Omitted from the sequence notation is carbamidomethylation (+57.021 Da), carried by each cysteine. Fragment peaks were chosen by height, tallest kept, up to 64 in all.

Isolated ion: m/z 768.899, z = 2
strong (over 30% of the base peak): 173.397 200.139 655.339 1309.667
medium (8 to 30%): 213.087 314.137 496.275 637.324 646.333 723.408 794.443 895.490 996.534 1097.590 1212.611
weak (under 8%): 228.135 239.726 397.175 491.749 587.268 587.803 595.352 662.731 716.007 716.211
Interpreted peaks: -
First choice: no reliable match
Neutral mass: 1535.783 Da

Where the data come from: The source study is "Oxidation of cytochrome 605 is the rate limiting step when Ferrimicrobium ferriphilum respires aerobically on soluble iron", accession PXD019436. Species of origin: Ferrimicrobium acidiphilum DSM 19497. Conditions of this sample: run type: fraction series; strain: DSM 19497; material: cells; fraction: basic reverse phase fraction 07. Protease for the digest: trypsin. The peptide ions were fragmented by HCD; the mass spectrometer was Orbitrap Fusion.